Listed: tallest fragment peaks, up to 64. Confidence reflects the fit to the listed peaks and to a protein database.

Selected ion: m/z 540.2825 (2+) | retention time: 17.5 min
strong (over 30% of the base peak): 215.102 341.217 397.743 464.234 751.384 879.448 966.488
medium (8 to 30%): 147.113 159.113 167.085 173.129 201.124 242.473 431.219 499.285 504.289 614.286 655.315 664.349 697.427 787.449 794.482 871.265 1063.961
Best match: ISQSSLTSEK
Chance of being right: 99%
Calculated monoisotopic mass: 1078.5506 Da | Matched intensity: 49% | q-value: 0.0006 | Neutral mass: 1078.550 Da
Peak identities: 966.49 = y9, 751.38 = y7, 879.45 = y8, 464.23 = y4, 147.11 = y1, 173.13 = a2, 664.35 = y6, 201.12 = b2, 431.22 = y8-H2O^2

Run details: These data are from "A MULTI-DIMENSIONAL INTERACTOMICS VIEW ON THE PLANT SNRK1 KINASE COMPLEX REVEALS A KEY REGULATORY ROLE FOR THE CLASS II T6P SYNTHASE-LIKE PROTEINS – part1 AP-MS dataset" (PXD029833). Source organism: Arabidopsis thaliana. The study maps the protein interaction landscape of the plant SnRK1 kinase complex in Arabidopsis. This part holds affinity purification–mass spectrometry runs of GSrhino-tagged SnRK1 subunits and interactors, expressed in cell cultures or seedlings, with some experiments using DSP cross-linking or digitonin. GSrhino tag affinity purification on IgG magnetic beads from total protein extracts (some with DSP cross-linking or digitonin, or TAP), on-bead or in-solution Trypsin/Lys-C digestion, label-free LC-MS/MS on LTQ Orbitrap Velos or Q Exactive. Digestion enzyme: trypsin.